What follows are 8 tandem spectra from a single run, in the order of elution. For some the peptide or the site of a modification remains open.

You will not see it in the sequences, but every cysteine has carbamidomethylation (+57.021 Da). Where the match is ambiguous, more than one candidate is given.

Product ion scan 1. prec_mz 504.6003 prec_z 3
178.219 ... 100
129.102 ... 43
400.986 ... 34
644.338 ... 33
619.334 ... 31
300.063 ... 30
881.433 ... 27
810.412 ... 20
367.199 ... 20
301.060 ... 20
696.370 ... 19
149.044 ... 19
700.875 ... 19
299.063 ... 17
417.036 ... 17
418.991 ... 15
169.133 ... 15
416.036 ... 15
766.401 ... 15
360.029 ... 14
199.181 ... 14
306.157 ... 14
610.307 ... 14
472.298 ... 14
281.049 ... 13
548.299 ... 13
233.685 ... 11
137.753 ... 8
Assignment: KFPVTENSK(+114.04)GYK
Assignment confidence: good
Fragment ions:
178.219 ... 100 (unassigned)
129.102 ... 43 (y1-H2O)
400.986 ... 34 (unassigned)
644.338 ... 33 (unassigned)
619.334 ... 31 (unassigned)
300.063 ... 30 (unassigned)
881.433 ... 27 (unassigned)
810.412 ... 20 (y6)
367.199 ... 20 (y3)
301.060 ... 20 (unassigned)
696.370 ... 19 (y5)
149.044 ... 19 (unassigned)
700.875 ... 19 (unassigned)
299.063 ... 17 (unassigned)
417.036 ... 17 (unassigned)
418.991 ... 15 (unassigned)
169.133 ... 15 (unassigned)
416.036 ... 15 (unassigned)
766.401 ... 15 (unassigned)
360.029 ... 14 (unassigned)
199.181 ... 14 (unassigned)
306.157 ... 14 (unassigned)
610.307 ... 14 (y10-NH3++)
472.298 ... 14 (b4)
281.049 ... 13 (unassigned)
548.299 ... 13 (unassigned)
233.685 ... 11 (unassigned)
137.753 ... 8 (unassigned)

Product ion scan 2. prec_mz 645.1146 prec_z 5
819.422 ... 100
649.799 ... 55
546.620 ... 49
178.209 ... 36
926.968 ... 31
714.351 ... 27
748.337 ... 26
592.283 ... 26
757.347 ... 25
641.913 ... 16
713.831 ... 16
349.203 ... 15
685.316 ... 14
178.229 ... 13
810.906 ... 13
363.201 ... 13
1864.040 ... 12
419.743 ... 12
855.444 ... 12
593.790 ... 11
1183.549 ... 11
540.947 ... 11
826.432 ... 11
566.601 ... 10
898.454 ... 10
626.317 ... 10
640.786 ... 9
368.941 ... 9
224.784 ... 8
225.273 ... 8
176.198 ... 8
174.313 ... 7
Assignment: RKPEDVLDDDDAGSAPLK(+114.04)SSGQHQNDKGK
Assignment confidence: tentative
Other contenders: RKPEDVLDDDDAGSAPLKSSGQHQNDK(+114.04)GK (speculative); RKPEDVLDDDDAGSAPLKSSGQHQNDKGK(+114.04) (speculative)
Fragment ions, taking the likeliest candidate:
819.422 ... 100 (y14++)
649.799 ... 55 (b11++)
546.620 ... 49 (y14+++)
178.209 ... 36 (unassigned)
926.968 ... 31 (y17++)
714.351 ... 27 (y12++)
748.337 ... 26 (b14-H2O++)
592.283 ... 26 (b10++)
757.347 ... 25 (b14++)
641.913 ... 16 (unassigned)
713.831 ... 16 (b13++)
349.203 ... 15 (unassigned)
685.316 ... 14 (b12++)
178.229 ... 13 (unassigned)
810.906 ... 13 (y14-NH3++)
363.201 ... 13 (b6++)
1864.040 ... 12 (unassigned)
419.743 ... 12 (b7++)
855.444 ... 12 (unassigned)
593.790 ... 11 (unassigned)
1183.549 ... 11 (b10)
540.947 ... 11 (unassigned)
826.432 ... 11 (y7)
566.601 ... 10 (unassigned)
898.454 ... 10 (y16++)
626.317 ... 10 (b5)
640.786 ... 9 (b11-H2O++)
368.941 ... 9 (unassigned)
224.784 ... 8 (unassigned)
225.273 ... 8 (unassigned)
176.198 ... 8 (unassigned)
174.313 ... 7 (unassigned)

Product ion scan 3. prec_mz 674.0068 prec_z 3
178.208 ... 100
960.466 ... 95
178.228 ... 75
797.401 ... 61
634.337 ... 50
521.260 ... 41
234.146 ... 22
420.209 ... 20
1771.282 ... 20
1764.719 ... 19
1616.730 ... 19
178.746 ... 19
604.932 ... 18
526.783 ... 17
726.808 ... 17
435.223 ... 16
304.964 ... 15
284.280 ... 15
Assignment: MK(+114.04)ETQKSIYYITGESK
Assignment confidence: tentative
Other contenders: MKETQK(+114.04)SIYYITGESK (tentative)
Fragment ions, taking the likeliest candidate:
178.208 ... 100 (unassigned)
960.466 ... 95 (y8)
178.228 ... 75 (unassigned)
797.401 ... 61 (y7)
634.337 ... 50 (y6)
521.260 ... 41 (y5)
234.146 ... 22 (y2)
420.209 ... 20 (y4)
1771.282 ... 20 (unassigned)
1764.719 ... 19 (unassigned)
1616.730 ... 19 (unassigned)
178.746 ... 19 (unassigned)
604.932 ... 18 (unassigned)
526.783 ... 17 (unassigned)
726.808 ... 17 (unassigned)
435.223 ... 16 (YITG internal)
304.964 ... 15 (unassigned)
284.280 ... 15 (unassigned)

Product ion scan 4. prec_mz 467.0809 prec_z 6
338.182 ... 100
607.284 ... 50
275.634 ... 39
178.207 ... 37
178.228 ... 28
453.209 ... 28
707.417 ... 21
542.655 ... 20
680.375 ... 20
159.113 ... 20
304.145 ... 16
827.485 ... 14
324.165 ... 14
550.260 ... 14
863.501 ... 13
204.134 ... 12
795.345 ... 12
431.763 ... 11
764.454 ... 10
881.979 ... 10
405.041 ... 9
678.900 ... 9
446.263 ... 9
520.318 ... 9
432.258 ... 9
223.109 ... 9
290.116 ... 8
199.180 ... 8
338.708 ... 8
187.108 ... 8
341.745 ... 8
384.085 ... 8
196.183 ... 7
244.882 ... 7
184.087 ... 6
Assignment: SVHKVEPITK(+114.04)HIGLVYSGMGPDYR
Assignment confidence: good
Fragment ions:
338.182 ... 100 (y2)
607.284 ... 50 (y5)
275.634 ... 39 (y4++)
178.207 ... 37 (unassigned)
178.228 ... 28 (unassigned)
453.209 ... 28 (y3)
707.417 ... 21 (unassigned)
542.655 ... 20 (unassigned)
680.375 ... 20 (b6)
159.113 ... 20 (a2)
304.145 ... 16 (y5++)
827.485 ... 14 (unassigned)
324.165 ... 14 (b3)
550.260 ... 14 (y4)
863.501 ... 13 (unassigned)
204.134 ... 12 (unassigned)
795.345 ... 12 (y7)
431.763 ... 11 (unassigned)
764.454 ... 10 (unassigned)
881.979 ... 10 (unassigned)
405.041 ... 9 (unassigned)
678.900 ... 9 (unassigned)
446.263 ... 9 (unassigned)
520.318 ... 9 (unassigned)
432.258 ... 9 (unassigned)
223.109 ... 9 (unassigned)
290.116 ... 8 (unassigned)
199.180 ... 8 (unassigned)
338.708 ... 8 (unassigned)
187.108 ... 8 (b2)
341.745 ... 8 (unassigned)
384.085 ... 8 (unassigned)
196.183 ... 7 (unassigned)
244.882 ... 7 (unassigned)
184.087 ... 6 (unassigned)

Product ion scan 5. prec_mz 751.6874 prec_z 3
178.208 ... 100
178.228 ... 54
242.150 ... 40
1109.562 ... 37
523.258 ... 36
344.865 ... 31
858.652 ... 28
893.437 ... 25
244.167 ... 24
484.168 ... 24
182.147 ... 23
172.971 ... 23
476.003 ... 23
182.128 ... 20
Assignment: LQATGEK(+114.04)EEMEELQAYNR
Assignment confidence: tentative
Fragment ions:
178.208 ... 100 (unassigned)
178.228 ... 54 (unassigned)
242.150 ... 40 (b2)
1109.562 ... 37 (unassigned)
523.258 ... 36 (y4)
344.865 ... 31 (unassigned)
858.652 ... 28 (unassigned)
893.437 ... 25 (y7)
244.167 ... 24 (unassigned)
484.168 ... 24 (unassigned)
182.147 ... 23 (unassigned)
172.971 ... 23 (unassigned)
476.003 ... 23 (unassigned)
182.128 ... 20 (unassigned)

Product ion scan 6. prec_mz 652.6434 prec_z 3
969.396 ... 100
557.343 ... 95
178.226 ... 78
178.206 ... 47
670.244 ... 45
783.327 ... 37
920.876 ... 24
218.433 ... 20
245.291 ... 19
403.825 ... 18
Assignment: (-17.03)-QHEEYIADMALDPAK(+114.04)K
Assignment confidence: fair
Other contenders: (-17.03)-QHEEYIADMALDPAKK(+114.04) (speculative)
Fragment ions, taking the likeliest candidate:
969.396 ... 100 (b8)
557.343 ... 95 (y4)
178.226 ... 78 (unassigned)
178.206 ... 47 (unassigned)
670.244 ... 45 (b5)
783.327 ... 37 (b6)
920.876 ... 24 (unassigned)
218.433 ... 20 (unassigned)
245.291 ... 19 (unassigned)
403.825 ... 18 (unassigned)

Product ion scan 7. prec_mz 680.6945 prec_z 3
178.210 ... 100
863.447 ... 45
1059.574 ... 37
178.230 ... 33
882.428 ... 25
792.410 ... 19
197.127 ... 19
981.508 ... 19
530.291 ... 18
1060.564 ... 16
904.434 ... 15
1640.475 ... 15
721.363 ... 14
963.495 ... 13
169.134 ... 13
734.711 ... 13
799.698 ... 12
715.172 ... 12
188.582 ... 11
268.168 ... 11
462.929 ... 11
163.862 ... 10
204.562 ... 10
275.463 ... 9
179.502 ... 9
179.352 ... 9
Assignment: LK(+114.04)YFDTVPVAAAMCVLK
Assignment confidence: good
Fragment ions:
178.210 ... 100 (unassigned)
863.447 ... 45 (y8)
1059.574 ... 37 (y10)
178.230 ... 33 (unassigned)
882.428 ... 25 (b6)
792.410 ... 19 (y7)
197.127 ... 19 (unassigned)
981.508 ... 19 (b7)
530.291 ... 18 (y10++)
1060.564 ... 16 (b8-H2O)
904.434 ... 15 (unassigned)
1640.475 ... 15 (unassigned)
721.363 ... 14 (y6)
963.495 ... 13 (b7-H2O)
169.134 ... 13 (unassigned)
734.711 ... 13 (unassigned)
799.698 ... 12 (unassigned)
715.172 ... 12 (unassigned)
188.582 ... 11 (unassigned)
268.168 ... 11 (unassigned)
462.929 ... 11 (unassigned)
163.862 ... 10 (unassigned)
204.562 ... 10 (unassigned)
275.463 ... 9 (unassigned)
179.502 ... 9 (unassigned)
179.352 ... 9 (unassigned)

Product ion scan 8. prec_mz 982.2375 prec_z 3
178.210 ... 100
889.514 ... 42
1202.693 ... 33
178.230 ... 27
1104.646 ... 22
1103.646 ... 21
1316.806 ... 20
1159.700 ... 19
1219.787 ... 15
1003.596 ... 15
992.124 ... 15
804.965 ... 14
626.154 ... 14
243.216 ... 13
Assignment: LVNLQHLDLLNNK(+114.04)LVTLPVSFAQLK
Assignment confidence: tentative
Fragment ions:
178.210 ... 100 (unassigned)
889.514 ... 42 (y8)
1202.693 ... 33 (y11)
178.230 ... 27 (unassigned)
1104.646 ... 22 (y10 13C)
1103.646 ... 21 (y10)
1316.806 ... 20 (unassigned)
1159.700 ... 19 (b10)
1219.787 ... 15 (unassigned)
1003.596 ... 15 (unassigned)
992.124 ... 15 (unassigned)
804.965 ... 14 (unassigned)
626.154 ... 14 (unassigned)
243.216 ... 13 (unassigned)

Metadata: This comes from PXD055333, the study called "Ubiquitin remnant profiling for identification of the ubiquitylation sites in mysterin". The analysed material came from Homo sapiens. Conditions of this sample: strain: HEK293T; material: cells; genotype: mysterin RING finger and ATPase mutant (H4014N/K2426A/K2775A) overexpression; extract: K-ε-GG ubiquitin remnant peptide enrichment. Peptides were produced with trypsin as the protease. The fragmentation method was HCD, and the measurements were made on Orbitrap Fusion Lumos.